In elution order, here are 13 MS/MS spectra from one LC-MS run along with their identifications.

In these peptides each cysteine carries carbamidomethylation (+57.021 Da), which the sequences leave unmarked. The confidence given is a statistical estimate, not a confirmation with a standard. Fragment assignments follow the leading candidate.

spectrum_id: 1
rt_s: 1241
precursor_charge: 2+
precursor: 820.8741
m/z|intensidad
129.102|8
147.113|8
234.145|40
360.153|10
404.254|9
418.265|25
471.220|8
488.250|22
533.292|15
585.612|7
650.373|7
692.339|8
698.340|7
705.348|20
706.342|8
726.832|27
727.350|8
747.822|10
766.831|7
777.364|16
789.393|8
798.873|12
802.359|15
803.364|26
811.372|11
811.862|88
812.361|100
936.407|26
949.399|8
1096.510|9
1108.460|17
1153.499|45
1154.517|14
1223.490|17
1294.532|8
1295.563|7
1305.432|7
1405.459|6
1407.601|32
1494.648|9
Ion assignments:
147.11: y1 +K
234.15: y2 +S
418.27: y4 +AI
533.29: y5 +D
705.35: y7 +GD
949.40: y9 +ED
1153.50: y11 +GF
726.83: y14++ +GNK
777.36: y15++ +T
360.15: b4
488.25: b5 +K
692.34: b7 +GF
936.41: b9 +ED
1108.46: b11 +GD
1223.49: b12 +D
1294.53: b13 +A
1407.60: b14 +I
1494.65: b15 +S
747.82: b15++
129.10: y1-H2O
802.36: y8-H2O
471.22: b5-NH3
803.36: b8-H2O
811.86: prec-H2O++
812.36: prec-NH3++
Best hit: STGNKGFEDGDDAISK (very high, 99%)
PTMs: none
Calculated mass: 1639.7326 Da
Precursor neutral mass: 1639.734 Da

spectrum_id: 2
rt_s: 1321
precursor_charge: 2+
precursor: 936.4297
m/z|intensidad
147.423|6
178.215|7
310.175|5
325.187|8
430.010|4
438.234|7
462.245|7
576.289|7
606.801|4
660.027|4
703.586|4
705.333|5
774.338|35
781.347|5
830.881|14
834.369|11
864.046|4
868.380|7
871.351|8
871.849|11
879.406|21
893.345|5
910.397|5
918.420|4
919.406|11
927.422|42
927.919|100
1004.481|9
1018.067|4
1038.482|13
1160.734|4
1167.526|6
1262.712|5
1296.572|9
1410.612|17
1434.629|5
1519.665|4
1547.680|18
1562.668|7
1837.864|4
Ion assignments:
310.18: y2 +YK
438.23: y3 +Q
781.35: y6 +NND
868.38: y7 +S
1038.48: y9 +GL
1167.53: y10 +E
1296.57: y11 +E
1410.61: y12 +N
1547.68: y13 +H
774.34: y13++
830.88: y14++ +L
879.41: y15++ +P
325.19: b3 +NPL
462.25: b4 +H
576.29: b5 +N
705.33: b6 +E
834.37: b7 +E
1004.48: b9 +GL
1434.63: b13
1562.67: b14 +Q
927.42: prec-H2O++
927.92: prec-NH3++
Best hit: NPLHNEEGLSNNDQYK (very high, 99%)
PTMs: none
Calculated mass: 1870.8446 Da
Precursor neutral mass: 1870.845 Da

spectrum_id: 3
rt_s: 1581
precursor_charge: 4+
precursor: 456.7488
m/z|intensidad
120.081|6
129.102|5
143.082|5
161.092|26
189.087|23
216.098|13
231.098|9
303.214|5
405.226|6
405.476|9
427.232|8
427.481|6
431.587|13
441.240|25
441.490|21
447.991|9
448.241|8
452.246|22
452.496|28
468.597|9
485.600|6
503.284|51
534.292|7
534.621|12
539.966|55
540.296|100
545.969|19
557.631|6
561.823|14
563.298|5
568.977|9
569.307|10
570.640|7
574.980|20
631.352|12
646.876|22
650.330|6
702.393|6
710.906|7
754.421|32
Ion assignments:
303.21: y2 +KR
631.35: y5 +QAE
561.82: y9++
646.88: y11++ +GI
431.59: y11+++
710.91: y12++ +Q
754.42: y13++ +S
545.97: y14+++ +Q
574.98: y15+++ +S
189.09: b2 +TS
702.39: y12-NH3++
161.09: a2
452.25: prec-H2O++++
452.50: prec-NH3++++
216.10: int. SQ
Best hit: TSQSQGIHQLLQAEKR (very high, 99%)
PTMs: none
Calculated mass: 1822.9650 Da
Precursor neutral mass: 1822.966 Da

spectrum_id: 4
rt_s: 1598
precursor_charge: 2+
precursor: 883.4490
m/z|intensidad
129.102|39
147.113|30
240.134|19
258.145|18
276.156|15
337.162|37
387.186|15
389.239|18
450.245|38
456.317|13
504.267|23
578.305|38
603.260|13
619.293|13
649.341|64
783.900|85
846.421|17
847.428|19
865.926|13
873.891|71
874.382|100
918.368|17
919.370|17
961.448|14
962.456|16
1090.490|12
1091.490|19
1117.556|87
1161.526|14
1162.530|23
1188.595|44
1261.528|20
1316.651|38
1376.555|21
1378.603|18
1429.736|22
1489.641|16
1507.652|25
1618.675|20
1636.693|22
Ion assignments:
147.11: y1 +K
456.32: y4 +PLV
1117.56: y10
1188.60: y11 +A
1316.65: y12 +Q
1429.74: y13 +L
783.90: y14++ +H
337.16: b3 +AQH
450.25: b4 +L
578.31: b5 +Q
649.34: b6 +A
129.10: y1-H2O
Best hit: AQHLQAPSETCSPLVK (very high, 99%)
PTMs: only the fixed ones
Calculated mass: 1764.8829 Da
Precursor neutral mass: 1764.883 Da

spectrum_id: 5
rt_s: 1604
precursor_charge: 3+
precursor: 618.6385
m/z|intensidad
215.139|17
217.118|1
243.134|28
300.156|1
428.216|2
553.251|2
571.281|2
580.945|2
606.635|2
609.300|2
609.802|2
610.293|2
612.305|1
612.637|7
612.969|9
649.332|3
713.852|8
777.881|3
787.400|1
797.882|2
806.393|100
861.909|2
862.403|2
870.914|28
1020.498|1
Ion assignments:
787.40: y7
571.28: y10++ +PQE
649.33: y11++ +R
713.85: y12++ +E
777.88: y13++ +Q
806.39: y14++ +G
870.91: y15++ +E
580.95: y15+++
243.13: b2 +IE
300.16: b3 +G
428.22: b4 +Q
797.88: y14-NH3++
861.91: y15-H2O++
862.40: y15-NH3++
215.14: a2
612.64: prec-H2O+++
612.97: prec-NH3+++
Best hit: IEGQERPQEGYFSSVK (high, 90%)
PTMs: none
Calculated mass: 1852.8955 Da
Precursor neutral mass: 1852.894 Da

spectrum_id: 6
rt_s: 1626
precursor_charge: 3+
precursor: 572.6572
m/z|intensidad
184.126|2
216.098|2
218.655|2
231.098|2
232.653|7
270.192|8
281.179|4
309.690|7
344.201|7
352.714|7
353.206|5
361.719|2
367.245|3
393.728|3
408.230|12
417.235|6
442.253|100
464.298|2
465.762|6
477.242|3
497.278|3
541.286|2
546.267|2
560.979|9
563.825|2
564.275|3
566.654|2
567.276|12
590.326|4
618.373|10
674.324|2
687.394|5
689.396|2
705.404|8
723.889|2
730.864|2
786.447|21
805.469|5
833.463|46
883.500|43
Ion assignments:
477.24: y4
590.33: y5 +L
689.40: y6 +V
786.45: y7 +P
393.73: y7++
883.50: y8 +P
442.25: y8++
723.89: y14++
270.19: b2 +RI
367.25: b3 +P
184.13: b3++
464.30: b4 +P
232.65: b4++
281.18: b5++ +P
618.37: b6 +G
309.69: b6++
705.40: b7 +S
353.21: b7++
833.46: b8 +Q
417.24: b8++
465.76: b9++ +P
563.83: b11++ +PV
497.28: y9-H2O++
541.29: y10-NH3++
687.39: b7-H2O
344.20: b7-H2O++
408.23: b8-H2O++
805.47: a8
566.65: prec-H2O+++
216.10: int. SQ
564.28: int. PPPGSQ
Best hit: RIPPPGSQPPVLNTSR (very high, 99%)
PTMs: none
Calculated mass: 1714.9479 Da
Precursor neutral mass: 1714.950 Da

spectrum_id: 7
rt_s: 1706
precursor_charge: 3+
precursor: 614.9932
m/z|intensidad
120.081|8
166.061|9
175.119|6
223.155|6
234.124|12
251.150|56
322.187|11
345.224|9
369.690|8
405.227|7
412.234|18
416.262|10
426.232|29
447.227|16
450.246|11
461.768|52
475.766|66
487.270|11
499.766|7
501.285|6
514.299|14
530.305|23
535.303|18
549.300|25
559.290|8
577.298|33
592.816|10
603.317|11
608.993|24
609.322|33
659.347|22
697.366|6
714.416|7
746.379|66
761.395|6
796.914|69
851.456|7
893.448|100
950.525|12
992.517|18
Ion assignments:
175.12: y1 +R
345.22: y3 +GI
416.26: y4 +A
530.31: y5 +N
659.35: y6 +E
746.38: y7 +S
893.45: y8 +F
447.23: y8++
992.52: y9 +V
697.37: y12++ +KCL
761.40: y13++ +Q
796.91: y14++ +A
577.30: y15+++ +H
251.15: b2 +LH
322.19: b3 +A
450.25: b4 +Q
369.69: b6++ +KC
851.46: b7 +L
426.23: b7++
950.53: b8 +V
475.77: b8++
549.30: b9++ +F
592.82: b10++ +S
223.16: a2
608.99: prec-H2O+++
609.32: prec-NH3+++
501.29: int. KCLV
120.08: imm. F
Best hit: LHAQKCLVFSENAGIR (very high, 99%)
PTMs: only the fixed ones
Calculated mass: 1841.9570 Da
Precursor neutral mass: 1841.958 Da

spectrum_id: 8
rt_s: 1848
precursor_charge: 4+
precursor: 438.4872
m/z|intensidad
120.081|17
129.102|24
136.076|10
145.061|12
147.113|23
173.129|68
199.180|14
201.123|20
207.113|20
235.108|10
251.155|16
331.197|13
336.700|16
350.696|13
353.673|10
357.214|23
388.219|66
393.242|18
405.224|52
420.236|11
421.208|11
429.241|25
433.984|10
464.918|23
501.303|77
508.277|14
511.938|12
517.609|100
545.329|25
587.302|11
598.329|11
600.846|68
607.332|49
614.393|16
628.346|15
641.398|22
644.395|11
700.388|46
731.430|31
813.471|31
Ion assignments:
147.11: y1 +K
628.35: y11++
464.92: y12+++ +H
517.61: y14+++ +SA
201.12: b2 +SL
129.10: y1-H2O
173.13: a2
433.98: prec-H2O++++
Best hit: SLSAHSVLVNSHLVCK (high, 90%)
PTMs: only the fixed ones
Calculated mass: 1749.9196 Da
Precursor neutral mass: 1749.920 Da

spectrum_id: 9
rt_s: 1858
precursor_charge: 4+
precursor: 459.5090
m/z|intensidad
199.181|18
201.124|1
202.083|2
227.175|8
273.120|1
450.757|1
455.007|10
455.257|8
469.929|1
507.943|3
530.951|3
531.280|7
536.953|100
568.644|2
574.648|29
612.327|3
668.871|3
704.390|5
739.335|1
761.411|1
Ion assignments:
739.34: y6
612.33: y10++
668.87: y11++ +I
704.39: y12++ +A
469.93: y12+++
761.41: y13++ +N
507.94: y13+++
536.95: y14+++ +S
574.65: y15+++ +L
227.18: b2 +LL
199.18: a2
455.01: prec-H2O++++
455.26: prec-NH3++++
201.12: int. LS
202.08: int. SN
273.12: int. SNA
Best hit: LLSNAISRLKDTGYQR (high, 90%)
PTMs: none
Calculated mass: 1834.0061 Da
Precursor neutral mass: 1834.007 Da

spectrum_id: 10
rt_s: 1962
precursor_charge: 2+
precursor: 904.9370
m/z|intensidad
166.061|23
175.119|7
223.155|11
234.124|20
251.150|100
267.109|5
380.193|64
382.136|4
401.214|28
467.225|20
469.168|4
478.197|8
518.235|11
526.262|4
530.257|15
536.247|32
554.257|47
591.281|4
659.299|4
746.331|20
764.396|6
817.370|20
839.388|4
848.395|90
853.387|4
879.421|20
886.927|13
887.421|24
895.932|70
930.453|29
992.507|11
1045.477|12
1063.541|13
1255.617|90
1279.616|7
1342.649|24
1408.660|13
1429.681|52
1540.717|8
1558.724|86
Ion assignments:
175.12: y1 +R
401.21: y3 +PE
530.26: y4 +E
659.30: y5 +E
746.33: y6 +S
817.37: y7 +A
930.45: y8 +L
1045.48: y9 +D
1255.62: y11 +PL
1342.65: y12 +S
1429.68: y13 +S
1558.72: y14 +E
848.40: y15++ +H
251.15: b2 +IH
380.19: b3 +E
467.23: b4 +S
554.26: b5 +S
764.40: b7 +PL
879.42: b8 +D
992.51: b9 +L
1063.54: b10 +A
1279.62: b12 +SE
1408.66: b13 +E
1540.72: y14-H2O
839.39: y15-H2O++
536.25: b5-H2O
223.16: a2
526.26: a5
895.93: prec-H2O++
267.11: int. HE
Best hit: IHESSPLDLASEEPER (very high, 99%)
PTMs: none
Calculated mass: 1807.8588 Da
Precursor neutral mass: 1807.859 Da

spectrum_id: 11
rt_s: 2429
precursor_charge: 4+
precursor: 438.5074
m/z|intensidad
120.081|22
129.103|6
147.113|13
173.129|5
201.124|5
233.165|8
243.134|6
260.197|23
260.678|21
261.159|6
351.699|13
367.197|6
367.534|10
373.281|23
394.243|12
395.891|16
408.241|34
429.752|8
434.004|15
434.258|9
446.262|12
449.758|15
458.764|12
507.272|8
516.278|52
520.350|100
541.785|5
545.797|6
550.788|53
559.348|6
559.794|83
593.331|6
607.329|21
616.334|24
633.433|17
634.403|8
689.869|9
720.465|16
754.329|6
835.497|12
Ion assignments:
147.11: y1 +K
260.20: y2 +L
373.28: y3 +I
520.35: y4 +F
260.68: y4++
633.43: y5 +L
720.47: y6 +S
835.50: y7 +D
351.70: b7++
408.24: b8++ +L
458.76: b9++ +T
516.28: b10++ +D
559.79: b11++ +S
616.33: b12++ +L
689.87: b13++ +F
129.10: y1-H2O
449.76: b9-H2O++
507.27: b10-H2O++
550.79: b11-H2O++
607.33: b12-H2O++
434.00: prec-H2O++++
173.13: int. SL-CO
201.12: int. SL
233.17: int. LF-CO
261.16: int. LF
120.08: imm. F
434.26: prec-H2O++++ isotope
Best hit: KRVSSSGLTDSLFILK (very high, 99%)
PTMs: none
Calculated mass: 1749.9989 Da
Precursor neutral mass: 1750.000 Da

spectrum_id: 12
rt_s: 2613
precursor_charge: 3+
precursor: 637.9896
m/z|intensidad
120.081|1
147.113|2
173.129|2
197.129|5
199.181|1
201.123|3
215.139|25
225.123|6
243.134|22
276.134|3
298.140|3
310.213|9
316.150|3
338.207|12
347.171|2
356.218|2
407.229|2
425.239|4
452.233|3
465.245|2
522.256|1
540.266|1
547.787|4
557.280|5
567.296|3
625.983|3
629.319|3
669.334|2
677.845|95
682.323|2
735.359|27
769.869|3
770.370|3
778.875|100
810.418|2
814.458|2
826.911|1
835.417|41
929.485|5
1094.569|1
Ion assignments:
147.11: y1 +K
567.30: y4 +FCL
682.32: y5 +D
810.42: y6 +K
1094.57: y9 +GNL
547.79: y9++
629.32: y10++ +Y
677.85: y11++ +P
735.36: y12++ +D
778.88: y13++ +S
835.42: y14++ +I
557.28: y14+++
243.13: b2 +EL
356.22: b3 +I
669.33: y11-NH3++
769.87: y13-H2O++
826.91: y14-NH3++
225.12: b2-H2O
338.21: b3-H2O
425.24: b4-H2O
540.27: b5-H2O
215.14: a2
173.13: int. IS-CO
201.12: int. IS
298.14: int. ISD-H2O
316.15: int. ISD
120.08: imm. F
770.37: y13-H2O++ isotope
Best hit: ELISDPYGNLKDFCLK (very high, 99%)
PTMs: only the fixed ones
Calculated mass: 1910.9448 Da
Precursor neutral mass: 1910.947 Da

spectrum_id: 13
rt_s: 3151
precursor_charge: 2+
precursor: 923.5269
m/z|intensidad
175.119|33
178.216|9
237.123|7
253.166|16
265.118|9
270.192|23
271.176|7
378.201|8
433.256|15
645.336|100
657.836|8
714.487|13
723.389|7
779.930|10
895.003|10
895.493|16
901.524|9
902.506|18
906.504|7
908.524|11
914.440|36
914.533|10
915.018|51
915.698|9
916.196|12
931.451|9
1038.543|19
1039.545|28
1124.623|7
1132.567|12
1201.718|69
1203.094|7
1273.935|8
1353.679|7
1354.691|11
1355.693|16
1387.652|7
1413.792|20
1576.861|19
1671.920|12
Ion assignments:
175.12: y1 +R
714.49: y6
1201.72: y11
1413.79: y13 +PD
1576.86: y14 +Y
270.19: b2 +LR
433.26: b3 +Y
645.34: b5 +PD
1132.57: b10
723.39: b13++ +SLL
779.93: b14++ +L
1671.92: b15 +L
271.18: y2-NH3
253.17: b2-NH3
657.84: b12-H2O++
915.02: prec-NH3++
Best hit: LRYPDSTGLESLLLLR (high, 90%)
PTMs: none
Calculated mass: 1845.0360 Da
Precursor neutral mass: 1845.039 Da

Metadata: MS2 fragmentation method: HCD. Sample: chemically synthesised peptides.